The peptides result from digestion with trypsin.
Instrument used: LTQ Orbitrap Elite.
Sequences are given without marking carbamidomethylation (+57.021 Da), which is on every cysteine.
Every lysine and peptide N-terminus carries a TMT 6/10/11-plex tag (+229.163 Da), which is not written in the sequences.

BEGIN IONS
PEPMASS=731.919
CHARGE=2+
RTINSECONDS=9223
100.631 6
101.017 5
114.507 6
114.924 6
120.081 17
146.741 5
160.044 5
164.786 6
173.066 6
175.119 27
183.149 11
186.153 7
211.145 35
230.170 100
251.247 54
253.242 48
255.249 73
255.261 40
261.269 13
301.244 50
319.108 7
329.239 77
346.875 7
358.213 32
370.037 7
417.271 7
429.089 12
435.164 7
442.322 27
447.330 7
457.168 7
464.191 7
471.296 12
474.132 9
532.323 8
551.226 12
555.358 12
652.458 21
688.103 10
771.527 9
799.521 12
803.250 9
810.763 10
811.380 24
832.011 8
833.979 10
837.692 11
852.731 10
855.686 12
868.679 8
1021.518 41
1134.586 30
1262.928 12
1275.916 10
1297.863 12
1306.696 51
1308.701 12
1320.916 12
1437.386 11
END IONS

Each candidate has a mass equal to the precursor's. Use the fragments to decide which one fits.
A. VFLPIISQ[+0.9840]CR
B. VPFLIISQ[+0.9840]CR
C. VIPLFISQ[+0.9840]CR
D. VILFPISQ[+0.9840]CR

C, i.e. VIPLFISQ[+0.9840]CR.

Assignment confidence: 99%
Peak annotations:
| m/z | ion |
|---|---|
| 120.081 | Imm-F |
| 175.119 | y1 |
| 230.170 | cleaved tag |
| 301.244 | a1 |
| 329.239 | b1 |
| 358.213 | PLF internal |
| 442.322 | b2 |
| 464.191 | y3 |
| 471.296 | IPLF internal |
| 551.226 | y4 |
| 652.458 | b4 |
| 771.527 | a5 |
| 799.521 | b5 |
| 811.380 | y6 |
| 1021.518 | y8 |
| 1134.586 | y9 |